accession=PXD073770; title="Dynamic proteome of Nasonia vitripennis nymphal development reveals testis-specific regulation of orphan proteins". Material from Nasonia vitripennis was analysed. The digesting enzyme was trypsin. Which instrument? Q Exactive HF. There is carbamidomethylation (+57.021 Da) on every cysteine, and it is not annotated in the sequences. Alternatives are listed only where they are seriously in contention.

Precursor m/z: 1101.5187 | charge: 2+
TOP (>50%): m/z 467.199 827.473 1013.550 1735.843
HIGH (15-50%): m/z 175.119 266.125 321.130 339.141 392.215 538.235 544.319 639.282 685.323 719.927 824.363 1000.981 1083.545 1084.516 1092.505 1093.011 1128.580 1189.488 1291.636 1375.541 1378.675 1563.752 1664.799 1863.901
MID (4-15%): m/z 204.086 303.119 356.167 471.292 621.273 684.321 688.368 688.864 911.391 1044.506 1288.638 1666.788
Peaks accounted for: 175.119 (y1), 266.125 (int(HQ)), 321.130 (b3-H2O), 339.141 (b3), 467.199 (b4), 538.235 (b5), 544.319 (y4), 621.273 (b6-H2O), 639.282 (b6), 824.363 (b8), 827.473 (y7), 911.391 (b9), 1000.981 (y17++), 1013.550 (y8), 1044.506 (y18++), 1092.505 (parent-H2O++), 1093.011 (parent-NH3++), 1128.580 (y9), 1189.488 (b11), 1291.636 (y10), 1378.675 (y11), 1563.752 (y13), 1664.799 (y14), 1735.843 (y15), 1863.901 (y16)
ID: NSHQATGQSYDWPSVQQIR
ID confidence: confident, 99%
Modified residues: none | Molecular formula: C94H140N30O32 | Calculated monoisotopic mass: 2201.0250 Da | Precursor mass error: -1.0 ppm | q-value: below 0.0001 | Precursor neutral mass: 2201.023 Da | Order not shown by the fragments: G7-Q8, P13-V15, Q16-I18